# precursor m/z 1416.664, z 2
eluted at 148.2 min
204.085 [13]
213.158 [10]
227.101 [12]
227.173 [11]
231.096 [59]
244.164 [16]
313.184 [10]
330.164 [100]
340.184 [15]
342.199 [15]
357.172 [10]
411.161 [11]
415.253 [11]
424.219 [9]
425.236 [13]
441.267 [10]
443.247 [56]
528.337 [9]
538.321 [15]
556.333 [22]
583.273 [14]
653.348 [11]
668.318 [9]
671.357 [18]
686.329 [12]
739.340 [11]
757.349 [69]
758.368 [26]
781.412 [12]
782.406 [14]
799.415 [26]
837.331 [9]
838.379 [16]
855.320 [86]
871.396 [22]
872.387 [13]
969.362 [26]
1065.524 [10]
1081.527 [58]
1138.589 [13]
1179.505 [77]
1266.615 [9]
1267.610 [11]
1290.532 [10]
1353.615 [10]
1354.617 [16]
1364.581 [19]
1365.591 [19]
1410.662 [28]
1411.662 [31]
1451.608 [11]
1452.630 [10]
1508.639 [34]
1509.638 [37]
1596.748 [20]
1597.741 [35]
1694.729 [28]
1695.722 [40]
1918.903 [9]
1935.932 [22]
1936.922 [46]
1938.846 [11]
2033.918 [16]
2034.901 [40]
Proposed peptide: TEVLLDQPEIWGSGQPINPSMES[Phospho]PK (medium, 75%); or TEVLLDQPEIWGSGQPINPS[Phospho]MESPK (very low, 20%)
These differ only in where the modification sits.
Peak annotations for the first candidate: 244.164 [y2]; 411.161 [y3]; 855.320 [y7]; 969.362 [y8]; 1179.505 [y10]; 1364.581 [y12]; 1451.608 [y13]; 1508.639 [y14]; 231.096 [b2]; 330.164 [b3]; 443.247 [b4]; 556.333 [b5]; 671.357 [b6]; 799.415 [b7]; 1138.589 [b10]; 313.184 [y3-H3PO4]; 757.349 [y7-H3PO4]; 871.396 [y8-H3PO4]; 1081.527 [y10-H3PO4]; 1290.532 [y11-NH3]; 1266.615 [y12-H3PO4]; 1410.662 [y14-H3PO4]; 1596.748 [y15-H3PO4]; 425.236 [b4-H2O]; 538.321 [b5-H2O]; 653.348 [b6-H2O]; 415.253 [a4]; 528.337 [a5]; 213.158 [int VL]; 227.101 [int PE]; 227.173 [int LL]; 340.184 [int PEI]; 342.199 [int EVL]; 357.172 [int LDQ]; 441.267 [int VLLD]; 1267.610 [y12-H3PO4 isotope]; 1365.591 [y12 isotope]; 1411.662 [y14-H3PO4 isotope]; 1509.638 [y14 isotope]; 1597.741 [y15-H3PO4 isotope]

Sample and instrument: Organisms in this study: Macaca mulatta and Rattus norvegicus. Sample conditions: material: dorsolateral prefrontal cortex; time: 25.3 years of age; age group: aged; extract: heat-stable fraction, TiO2 phosphopeptide enrichment. Peptides were produced with trypsin as the protease. Instrument of acquisition: Q Exactive.